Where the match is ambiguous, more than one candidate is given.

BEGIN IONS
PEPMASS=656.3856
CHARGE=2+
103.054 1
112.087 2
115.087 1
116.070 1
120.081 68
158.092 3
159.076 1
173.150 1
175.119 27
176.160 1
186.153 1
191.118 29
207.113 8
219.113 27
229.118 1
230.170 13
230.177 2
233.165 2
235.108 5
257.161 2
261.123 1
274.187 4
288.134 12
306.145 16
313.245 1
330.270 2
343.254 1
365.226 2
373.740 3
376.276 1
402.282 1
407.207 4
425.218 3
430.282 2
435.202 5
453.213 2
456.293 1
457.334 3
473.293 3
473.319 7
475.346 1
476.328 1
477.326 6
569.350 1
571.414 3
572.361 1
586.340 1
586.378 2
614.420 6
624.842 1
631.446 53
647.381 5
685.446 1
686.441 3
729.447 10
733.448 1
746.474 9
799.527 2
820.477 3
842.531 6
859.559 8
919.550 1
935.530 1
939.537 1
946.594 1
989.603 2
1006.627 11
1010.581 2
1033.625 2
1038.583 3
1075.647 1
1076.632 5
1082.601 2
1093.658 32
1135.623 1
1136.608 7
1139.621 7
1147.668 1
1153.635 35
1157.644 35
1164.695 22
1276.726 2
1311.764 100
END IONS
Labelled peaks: 112.09 -> immonium R-NH3; 120.08 -> immonium F; 158.09 -> y1-NH3; 159.08 -> internal AS; 175.12 -> y1; 191.12 -> a2; 207.11 -> internal SF-CO; 219.11 -> b2; 229.12 -> internal ID; 230.17 -> cleaved tag; 235.11 -> internal SF; 257.16 -> y2-NH3; 274.19 -> y2; 288.13 -> b3-H2O; 306.15 -> b3; 365.23 -> y4-NH3++; 373.74 -> y4++; 425.22 -> a4; 430.28 -> y5++; 435.20 -> b4-H2O; 453.21 -> b4; 457.33 -> internal K[TMT6plex]V; 473.29 -> internal DK[TMT6plex]; 572.36 -> internal DK[TMT6plex]V; 586.38 -> internal IDK[TMT6plex]; 614.42 -> y3-NH3; 631.45 -> y3; 647.38 -> precursor-H2O++; 685.45 -> internal IDK[TMT6plex]V; 729.45 -> y4-NH3; 733.45 -> internal FIDK[TMT6plex]; 746.47 -> y4; 842.53 -> y5-NH3; 859.56 -> y5; 989.60 -> y6-NH3; 1006.63 -> y6; 1038.58 -> b7; 1075.65 -> y7-H2O; 1076.63 -> y7-NH3; 1093.66 -> y7; 1147.67 -> y8-NH3; 1164.70 -> y8; 1311.76 -> precursor
Assignment: FASFIDK[TMT6plex]VR
ID confidence: very strong
Theoretical neutral mass: 1310.7550 Da; Precursor error: +1.3 ppm; Bond coverage: 8 of 8; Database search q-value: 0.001; Neutral mass: 1310.757 Da

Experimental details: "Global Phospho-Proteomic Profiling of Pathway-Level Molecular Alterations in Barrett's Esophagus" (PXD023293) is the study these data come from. This sample is of Homo sapiens origin. Experimental condition: material: esophageal biopsy; multiplexed: Barrett's esophagus, paired adjacent normal and non-Barrett's control biopsies. Proteins were cut into peptides with trypsin. The spectra were recorded on Q Exactive HF-X. Fragment m/z values are singly charged equivalents where a charge could be assigned, and as recorded otherwise.